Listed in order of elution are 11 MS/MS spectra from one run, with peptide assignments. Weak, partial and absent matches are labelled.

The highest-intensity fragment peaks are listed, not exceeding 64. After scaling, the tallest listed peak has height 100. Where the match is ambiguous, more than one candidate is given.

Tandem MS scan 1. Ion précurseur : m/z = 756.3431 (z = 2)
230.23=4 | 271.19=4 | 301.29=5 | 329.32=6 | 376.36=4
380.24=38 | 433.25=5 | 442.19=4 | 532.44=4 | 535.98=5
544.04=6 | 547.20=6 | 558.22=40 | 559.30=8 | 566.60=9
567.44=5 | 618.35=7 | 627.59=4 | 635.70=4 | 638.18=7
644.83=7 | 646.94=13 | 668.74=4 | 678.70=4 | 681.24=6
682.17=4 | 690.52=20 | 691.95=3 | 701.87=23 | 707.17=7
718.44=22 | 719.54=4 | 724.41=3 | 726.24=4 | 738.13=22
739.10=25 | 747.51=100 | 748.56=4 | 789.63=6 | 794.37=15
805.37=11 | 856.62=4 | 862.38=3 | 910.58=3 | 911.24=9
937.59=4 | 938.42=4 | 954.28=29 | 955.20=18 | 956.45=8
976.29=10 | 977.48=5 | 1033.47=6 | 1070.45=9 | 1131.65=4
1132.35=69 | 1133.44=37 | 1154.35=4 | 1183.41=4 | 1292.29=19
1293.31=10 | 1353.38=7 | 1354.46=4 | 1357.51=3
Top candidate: (+229.16)-AGTVC(+57.02)SGNGVC(+57.02)SN (0.99)
Peak assignments: 747.51 -> precursor-H2O++, 1132.35 -> b10, 558.22 -> b4, 380.24 -> y3, 1133.44 -> b10 iso1, 954.28 -> y9, 718.44 -> b5, 1292.29 -> b11, 955.20 -> y9 iso1, 794.37 -> y8, 805.37 -> b6, 976.29 -> b8, 1293.31 -> b11 iso1, 559.30 -> b4 iso1, 707.17 -> y7, 1033.47 -> b9, 535.98 -> y5, 301.29 -> b1, 977.48 -> b8 iso1, 719.54 -> b5 iso1, 1154.35 -> y11, 862.38 -> b7

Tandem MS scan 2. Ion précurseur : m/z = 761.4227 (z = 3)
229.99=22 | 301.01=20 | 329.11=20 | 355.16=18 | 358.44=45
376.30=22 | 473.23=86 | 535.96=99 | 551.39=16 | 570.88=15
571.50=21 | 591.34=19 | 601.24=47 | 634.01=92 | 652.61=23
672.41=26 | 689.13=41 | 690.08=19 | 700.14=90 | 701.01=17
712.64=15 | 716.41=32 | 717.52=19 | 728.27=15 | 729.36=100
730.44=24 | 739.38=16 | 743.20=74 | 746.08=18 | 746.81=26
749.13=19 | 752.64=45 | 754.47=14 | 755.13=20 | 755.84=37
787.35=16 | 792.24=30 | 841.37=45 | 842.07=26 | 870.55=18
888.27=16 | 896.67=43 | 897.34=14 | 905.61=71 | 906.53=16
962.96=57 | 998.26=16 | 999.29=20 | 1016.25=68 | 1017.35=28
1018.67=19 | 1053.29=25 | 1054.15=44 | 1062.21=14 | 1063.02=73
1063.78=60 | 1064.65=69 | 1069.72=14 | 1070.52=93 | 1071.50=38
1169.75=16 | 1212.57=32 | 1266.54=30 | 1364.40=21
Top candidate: (+229.16)-QN(+0.98)QVSTQPVPQEPSRK(+229.16) (0.65); alternatively (+229.16)-Q(+0.98)NQVSTQPVPQEPSRK(+229.16) (0.25)
Peak assignments for the first candidate: 535.96 -> y7++, 1070.52 -> y7, 634.01 -> y9++, 473.23 -> b2, 905.61 -> y14++, 962.96 -> y15++, 601.24 -> b3, 841.37 -> y13++, 1071.50 -> y7 iso1, 716.41 -> y4, 1212.57 -> b9, 1266.54 -> y9, 792.24 -> y12++, 376.30 -> y1, 717.52 -> y4 iso1, 787.35 -> b5, 739.38 -> y11-H2O++, 1169.75 -> y8, 888.27 -> b6

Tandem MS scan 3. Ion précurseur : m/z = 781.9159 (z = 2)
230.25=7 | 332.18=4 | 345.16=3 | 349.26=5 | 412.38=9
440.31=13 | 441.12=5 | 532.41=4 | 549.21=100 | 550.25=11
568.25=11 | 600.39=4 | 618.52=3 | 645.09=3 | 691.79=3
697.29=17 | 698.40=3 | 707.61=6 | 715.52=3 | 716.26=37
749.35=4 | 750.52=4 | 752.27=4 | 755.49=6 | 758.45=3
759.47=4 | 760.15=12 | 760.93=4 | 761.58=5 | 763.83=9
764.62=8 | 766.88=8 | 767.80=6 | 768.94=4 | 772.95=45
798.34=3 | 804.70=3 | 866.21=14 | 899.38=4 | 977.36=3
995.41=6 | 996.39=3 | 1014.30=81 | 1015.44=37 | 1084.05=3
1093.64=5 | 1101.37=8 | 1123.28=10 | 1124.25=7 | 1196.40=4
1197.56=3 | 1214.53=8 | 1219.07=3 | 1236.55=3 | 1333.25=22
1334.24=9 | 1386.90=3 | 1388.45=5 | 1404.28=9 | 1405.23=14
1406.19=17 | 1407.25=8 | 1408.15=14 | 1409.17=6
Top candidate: (+229.16)-PIQETTDSISSR (0.99)
Peak assignments: 549.21 -> y5, 1014.30 -> b7, 772.95 -> precursor-H2O++, 1015.44 -> b7 iso1, 697.29 -> b4, 866.21 -> y8, 440.31 -> b2, 568.25 -> b3, 1123.28 -> y10, 412.38 -> a2, 1101.37 -> b8, 1214.53 -> b9, 1124.25 -> y10 iso1, 995.41 -> y9, 441.12 -> b2 iso1, 1388.45 -> b11, 349.26 -> y3, 332.18 -> y3-NH3, 899.38 -> b6, 1196.40 -> b9-H2O, 1236.55 -> y11, 977.36 -> y9-H2O, 698.40 -> b4 iso1, 798.34 -> b5

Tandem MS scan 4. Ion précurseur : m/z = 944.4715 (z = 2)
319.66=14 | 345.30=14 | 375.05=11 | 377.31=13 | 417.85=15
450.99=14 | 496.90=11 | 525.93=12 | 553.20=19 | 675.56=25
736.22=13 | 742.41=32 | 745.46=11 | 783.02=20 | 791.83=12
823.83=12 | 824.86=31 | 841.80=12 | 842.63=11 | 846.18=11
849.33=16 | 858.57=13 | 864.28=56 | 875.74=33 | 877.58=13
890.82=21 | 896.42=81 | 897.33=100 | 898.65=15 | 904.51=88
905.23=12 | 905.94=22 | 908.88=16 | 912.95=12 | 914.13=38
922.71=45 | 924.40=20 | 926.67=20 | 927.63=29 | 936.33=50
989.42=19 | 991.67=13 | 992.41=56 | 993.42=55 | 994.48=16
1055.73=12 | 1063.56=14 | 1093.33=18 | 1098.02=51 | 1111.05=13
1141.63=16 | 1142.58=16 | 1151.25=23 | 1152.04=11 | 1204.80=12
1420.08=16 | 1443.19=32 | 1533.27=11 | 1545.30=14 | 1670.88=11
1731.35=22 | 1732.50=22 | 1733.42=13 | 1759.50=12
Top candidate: unknown

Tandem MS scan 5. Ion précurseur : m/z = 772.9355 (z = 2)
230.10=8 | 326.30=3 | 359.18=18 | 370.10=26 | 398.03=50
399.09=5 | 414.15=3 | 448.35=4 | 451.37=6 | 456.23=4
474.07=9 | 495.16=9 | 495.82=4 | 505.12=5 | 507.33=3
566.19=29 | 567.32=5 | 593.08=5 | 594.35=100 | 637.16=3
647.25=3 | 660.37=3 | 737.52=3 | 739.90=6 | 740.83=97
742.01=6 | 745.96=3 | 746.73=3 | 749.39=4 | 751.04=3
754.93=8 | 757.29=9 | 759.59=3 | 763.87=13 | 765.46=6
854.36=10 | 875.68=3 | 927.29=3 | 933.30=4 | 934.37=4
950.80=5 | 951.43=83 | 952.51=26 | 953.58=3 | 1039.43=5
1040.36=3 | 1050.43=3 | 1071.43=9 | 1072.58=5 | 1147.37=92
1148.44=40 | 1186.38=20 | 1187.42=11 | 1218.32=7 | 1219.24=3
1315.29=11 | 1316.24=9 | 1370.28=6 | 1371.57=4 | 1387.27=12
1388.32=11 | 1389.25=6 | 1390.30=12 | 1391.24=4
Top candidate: (+229.16)-PAPVPPPGEDALR (0.99)
Peak assignments: 594.35 -> b4, 1147.37 -> y11, 951.43 -> y9, 398.03 -> b2, 1148.44 -> y11 iso1, 566.19 -> a4, 370.10 -> a2, 952.51 -> y9 iso1, 1186.38 -> b10, 359.18 -> y3, 763.87 -> precursor-H2O++, 1187.42 -> b10 iso1, 854.36 -> y8, 1071.43 -> b9, 474.07 -> y4, 495.16 -> b3, 757.29 -> y7, 1072.58 -> b9 iso1, 399.09 -> b2 iso1, 933.30 -> y9-H2O, 456.23 -> y4-H2O, 1050.43 -> y10, 660.37 -> y6

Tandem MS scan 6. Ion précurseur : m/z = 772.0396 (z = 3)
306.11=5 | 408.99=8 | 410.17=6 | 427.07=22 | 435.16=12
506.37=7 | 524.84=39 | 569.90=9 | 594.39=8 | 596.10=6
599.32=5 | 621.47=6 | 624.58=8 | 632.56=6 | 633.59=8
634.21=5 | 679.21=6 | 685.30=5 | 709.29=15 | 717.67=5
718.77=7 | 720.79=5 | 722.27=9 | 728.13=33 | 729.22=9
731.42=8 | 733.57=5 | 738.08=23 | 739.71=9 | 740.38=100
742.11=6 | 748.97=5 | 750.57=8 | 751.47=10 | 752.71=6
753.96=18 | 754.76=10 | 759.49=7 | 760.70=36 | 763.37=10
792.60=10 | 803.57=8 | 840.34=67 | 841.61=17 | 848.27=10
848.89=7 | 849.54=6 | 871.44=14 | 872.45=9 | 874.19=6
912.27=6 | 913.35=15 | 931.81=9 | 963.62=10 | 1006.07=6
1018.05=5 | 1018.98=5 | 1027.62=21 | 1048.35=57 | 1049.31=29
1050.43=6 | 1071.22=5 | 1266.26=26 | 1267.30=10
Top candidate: (+229.16)-GPPIDMPNSQPN(+0.98)SQSVEMR (0.70); alternatively (+229.16)-GPPIDMPNSQPNSQ(+0.98)SVEMR (0.25)
Peak assignments for the first candidate: 840.34 -> b6, 1048.35 -> y9, 524.84 -> y9++, 1049.31 -> y9 iso1, 738.08 -> y13++, 709.29 -> b5, 435.16 -> y3, 739.71 -> b12++, 569.90 -> b9++, 931.81 -> b16-H2O++ or b16-NH3++, 803.57 -> y14++, 594.39 -> b4, 306.11 -> y2

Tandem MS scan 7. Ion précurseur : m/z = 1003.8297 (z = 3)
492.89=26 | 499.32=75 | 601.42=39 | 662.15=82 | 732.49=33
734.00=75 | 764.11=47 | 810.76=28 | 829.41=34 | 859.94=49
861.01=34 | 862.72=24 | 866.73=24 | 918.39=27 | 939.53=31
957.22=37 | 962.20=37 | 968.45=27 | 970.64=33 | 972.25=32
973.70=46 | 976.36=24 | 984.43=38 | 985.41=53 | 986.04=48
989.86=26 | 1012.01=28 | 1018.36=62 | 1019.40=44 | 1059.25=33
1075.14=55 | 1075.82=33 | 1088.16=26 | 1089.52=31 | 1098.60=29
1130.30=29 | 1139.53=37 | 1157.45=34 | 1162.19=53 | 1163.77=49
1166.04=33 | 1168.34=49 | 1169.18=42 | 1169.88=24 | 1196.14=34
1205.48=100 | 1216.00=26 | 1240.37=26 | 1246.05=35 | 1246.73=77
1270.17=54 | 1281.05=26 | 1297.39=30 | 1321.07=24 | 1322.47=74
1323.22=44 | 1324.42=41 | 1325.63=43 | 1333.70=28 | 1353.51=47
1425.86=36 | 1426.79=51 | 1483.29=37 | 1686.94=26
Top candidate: (+229.16)-LQEANAQLAEQTC(+57.02)PHDLEMTPVQR at M+1 (0.65); alternatively (+229.16)-LQEANAQLAEQTC(+57.02)PHDLEMTPVQ(+0.98)R (0.20)
Peak assignments for the first candidate: 1205.48 -> y21++ or b19++, 499.32 -> y4, 1322.47 -> y11, 1018.36 -> b16++, 1075.14 -> b17++, 1168.34 -> b9, 764.11 -> b12++, 1353.51 -> b22++, 1169.18 -> b9 iso1, 984.43 -> b7, 1139.53 -> b18++, 1297.39 -> b10, 1130.30 -> b18-H2O++, 1333.70 -> y23++, 492.89 -> b7++, 1088.16 -> y9, 1169.88 -> y20++

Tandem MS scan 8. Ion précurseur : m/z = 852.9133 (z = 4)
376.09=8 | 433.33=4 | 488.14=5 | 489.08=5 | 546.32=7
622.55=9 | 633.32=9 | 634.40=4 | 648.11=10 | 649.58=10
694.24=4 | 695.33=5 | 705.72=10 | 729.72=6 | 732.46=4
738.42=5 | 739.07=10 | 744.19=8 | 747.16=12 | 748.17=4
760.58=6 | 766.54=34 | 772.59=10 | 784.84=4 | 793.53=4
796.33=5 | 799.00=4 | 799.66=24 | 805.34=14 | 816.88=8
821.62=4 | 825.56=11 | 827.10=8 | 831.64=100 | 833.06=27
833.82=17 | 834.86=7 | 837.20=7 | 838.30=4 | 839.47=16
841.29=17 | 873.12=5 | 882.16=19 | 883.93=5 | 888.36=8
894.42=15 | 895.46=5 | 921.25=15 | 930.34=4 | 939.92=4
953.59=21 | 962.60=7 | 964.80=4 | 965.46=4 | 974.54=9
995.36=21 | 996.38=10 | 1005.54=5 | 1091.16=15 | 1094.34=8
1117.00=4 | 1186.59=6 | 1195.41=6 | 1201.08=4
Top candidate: (+229.16)-EEGEK(+229.16)PDFC(+57.02)N(+0.98)GHSPAVTVTFVC(+57.02)PSER (0.40)
Peak assignments: 766.54 -> y14-H2O++ or b17-H2O+++, 995.36 -> y8, 894.42 -> y7, 805.34 -> b18+++, 747.16 -> y6, 649.58 -> b13+++, 705.72 -> b15+++, 996.38 -> y8 iso1, 648.11 -> y5, 772.59 -> b17+++, 622.55 -> b7++, 1094.34 -> y9, 1195.41 -> y10, 895.46 -> y7 iso1, 748.17 -> y6 iso1

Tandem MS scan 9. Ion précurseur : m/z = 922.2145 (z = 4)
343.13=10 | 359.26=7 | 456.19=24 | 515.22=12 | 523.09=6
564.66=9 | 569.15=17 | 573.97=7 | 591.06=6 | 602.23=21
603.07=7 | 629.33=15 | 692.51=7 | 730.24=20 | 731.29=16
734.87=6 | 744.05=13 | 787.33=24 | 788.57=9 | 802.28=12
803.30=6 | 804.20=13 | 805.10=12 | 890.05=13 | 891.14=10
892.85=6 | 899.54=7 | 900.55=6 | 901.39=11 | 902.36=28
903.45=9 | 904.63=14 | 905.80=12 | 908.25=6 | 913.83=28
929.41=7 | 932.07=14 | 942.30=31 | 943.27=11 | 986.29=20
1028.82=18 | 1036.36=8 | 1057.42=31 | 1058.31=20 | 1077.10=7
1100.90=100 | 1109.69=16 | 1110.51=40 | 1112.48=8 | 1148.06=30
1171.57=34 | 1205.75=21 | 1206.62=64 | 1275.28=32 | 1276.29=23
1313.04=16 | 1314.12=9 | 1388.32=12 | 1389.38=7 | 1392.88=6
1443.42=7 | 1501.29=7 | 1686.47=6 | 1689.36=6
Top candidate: (+229.16)-N(+0.98)GAEQPFATEPNK(+229.16)PMGAPEAQC(+57.02)VAESGVLAR (0.80)
Peak assignments: 1100.90 -> y19++ or b17++, 1206.62 -> y21++, 456.19 -> b3-NH3, 602.23 -> y6 or b4, 986.29 -> y26+++, 730.24 -> b5, 1028.82 -> y27+++, 731.29 -> y7, 1313.04 -> b21++, 744.05 -> y14++ or b12++, 515.22 -> y5, 802.28 -> y8, 901.39 -> y9, 1036.36 -> b15++, 359.26 -> y3, 803.30 -> y8 iso1

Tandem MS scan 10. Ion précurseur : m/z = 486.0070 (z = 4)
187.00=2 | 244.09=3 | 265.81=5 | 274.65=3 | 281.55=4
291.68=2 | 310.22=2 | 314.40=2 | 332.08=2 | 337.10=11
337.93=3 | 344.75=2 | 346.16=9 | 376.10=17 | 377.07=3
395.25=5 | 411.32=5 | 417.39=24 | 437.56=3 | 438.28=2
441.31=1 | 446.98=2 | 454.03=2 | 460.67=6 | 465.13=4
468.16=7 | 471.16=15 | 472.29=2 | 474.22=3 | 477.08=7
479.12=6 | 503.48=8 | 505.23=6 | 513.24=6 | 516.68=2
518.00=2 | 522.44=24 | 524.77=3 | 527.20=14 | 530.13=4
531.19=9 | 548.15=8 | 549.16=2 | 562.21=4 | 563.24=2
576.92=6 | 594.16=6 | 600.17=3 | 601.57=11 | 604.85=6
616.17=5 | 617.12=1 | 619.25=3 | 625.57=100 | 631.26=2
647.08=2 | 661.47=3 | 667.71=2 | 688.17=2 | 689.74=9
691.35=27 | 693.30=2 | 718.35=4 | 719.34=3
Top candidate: (+229.16)-VDSC(+57.02)PFIC(+57.02)LGGEK(+229.16) at M+1 (0.99)
Peak assignments: 625.57 -> y9++, 691.35 -> b4, 376.10 -> y1, 346.16 -> b4++, 689.74 -> b10++, 531.19 -> b3, 505.23 -> y2, 562.21 -> y3, 619.25 -> y4, 377.07 -> y1 iso1, 563.24 -> y3 iso1

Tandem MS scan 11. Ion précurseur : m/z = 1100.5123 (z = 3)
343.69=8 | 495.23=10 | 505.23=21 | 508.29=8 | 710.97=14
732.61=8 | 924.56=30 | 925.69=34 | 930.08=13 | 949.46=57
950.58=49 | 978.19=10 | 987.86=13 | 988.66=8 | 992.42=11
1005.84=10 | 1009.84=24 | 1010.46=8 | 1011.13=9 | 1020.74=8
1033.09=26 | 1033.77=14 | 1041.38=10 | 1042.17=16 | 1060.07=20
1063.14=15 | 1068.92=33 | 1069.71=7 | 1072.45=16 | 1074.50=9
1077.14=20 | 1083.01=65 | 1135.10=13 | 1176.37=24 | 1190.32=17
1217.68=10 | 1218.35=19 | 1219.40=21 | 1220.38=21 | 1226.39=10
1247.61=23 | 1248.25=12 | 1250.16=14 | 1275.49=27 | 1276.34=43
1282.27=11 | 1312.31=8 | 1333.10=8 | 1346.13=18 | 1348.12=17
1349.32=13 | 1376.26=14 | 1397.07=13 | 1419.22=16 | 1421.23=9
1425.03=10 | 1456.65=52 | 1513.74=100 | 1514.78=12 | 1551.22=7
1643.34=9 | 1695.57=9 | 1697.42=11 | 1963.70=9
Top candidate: (+229.16)-YDGATIVPGDQGADYQHFIQQ(+0.98)C(+57.02)TDDVR (0.40); alternatively (+229.16)-YDGATIVPGDQGADYQHFIQ(+0.98)QC(+57.02)TDDVR (0.30)
Peak assignments for the first candidate: 1513.74 -> b25++, 1083.01 -> b18++, 1456.65 -> b24++, 925.69 -> y25-H2O+++, 1009.84 -> b17++, 1176.37 -> y20++, 1348.12 -> b22++, 1397.07 -> y25++, 1282.27 -> y22++, 1041.38 -> y17++, 1074.50 -> b18-NH3++ or b18-H2O++, 1333.10 -> y23++, 508.29 -> b2

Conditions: Organisms in this study: Homo sapiens and Mus musculus. The sample: material: hippocampus; tmt channels: Ubqln2 knockout and wild type littermates mixed; method: TMT10-plex SPS-MS3, Orbitrap Fusion; fraction: 10. The peptides result from digestion with trypsin. Peptides were fragmented with CID. The fragment scans are low resolution (about ±0.5 m/z).